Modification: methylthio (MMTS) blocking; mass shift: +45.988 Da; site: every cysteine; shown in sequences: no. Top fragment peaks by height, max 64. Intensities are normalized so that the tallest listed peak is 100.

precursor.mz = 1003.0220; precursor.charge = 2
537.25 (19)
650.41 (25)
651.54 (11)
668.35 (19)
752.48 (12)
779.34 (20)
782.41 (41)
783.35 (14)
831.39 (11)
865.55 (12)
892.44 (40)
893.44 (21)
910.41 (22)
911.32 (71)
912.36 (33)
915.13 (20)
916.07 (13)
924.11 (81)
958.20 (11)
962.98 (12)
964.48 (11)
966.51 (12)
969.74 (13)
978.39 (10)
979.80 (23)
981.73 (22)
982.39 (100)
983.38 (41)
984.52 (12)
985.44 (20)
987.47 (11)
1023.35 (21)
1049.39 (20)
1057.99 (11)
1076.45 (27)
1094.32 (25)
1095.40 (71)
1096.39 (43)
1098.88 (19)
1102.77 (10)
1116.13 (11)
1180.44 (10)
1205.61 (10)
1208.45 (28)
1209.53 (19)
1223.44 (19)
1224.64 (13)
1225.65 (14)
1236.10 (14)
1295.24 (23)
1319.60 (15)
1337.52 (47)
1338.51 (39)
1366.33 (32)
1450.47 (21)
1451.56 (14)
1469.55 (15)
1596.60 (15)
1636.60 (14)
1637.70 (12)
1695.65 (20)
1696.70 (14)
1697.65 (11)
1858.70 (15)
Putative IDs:
* GTPIGEIEIIAENMQVYK (99%)
PTMs: none | Elemental formula: C89H145N21O29S | Precursor error: +2.8 ppm | Bonds covered: 12 of 17 | Protein match: DEK (BEMITA_LOCUS582, A0A9N9ZWY0) | Location: 173-190 | Taxon: Bemisia tabaci | Neutral mass: 2004.029 Da
Marked peaks:
- y4, 537.25
- y6, 782.41
- y7, 911.32
- y8, 982.39
- y9, 1095.40
- y10, 1208.45
- y11, 1337.52
- y14, 1636.60
- y16 2+, 924.11
- b9, 910.41
- b10, 1023.35
- b11, 1094.32
- b12, 1223.44
- b15, 1596.60
- b16, 1695.65
- b17, 1858.70
- b8-H2O, 779.34
- b9-H2O, 892.44
- b11-H2O, 1076.45
- b12-H2O, 1205.61
- b7 or y5, 668.35
- b13-H2O or y11-H2O, 1319.60
- y12 or b14-H2O, 1450.47
- y6 iso1, 783.35
- b9-H2O iso1, 893.44
- y7 iso1, 912.36
- y8 iso1, 983.38
- y9 iso1, 1096.39
- y10 iso1, 1209.53
- b12 iso1, 1224.64
- y11 iso1, 1338.51
- y14 iso1, 1637.70
- b16 iso1, 1696.70

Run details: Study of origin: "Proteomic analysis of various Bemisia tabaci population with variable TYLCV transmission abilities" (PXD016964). The sample originates from Bemisia tabaci. Recorded for this sample: material: whole adult insects; medium: cotton seedlings. Digestion: trypsin. Spectra were acquired on LTQ Orbitrap Velos. Fragment masses are of low resolution, good to about 0.5 m/z.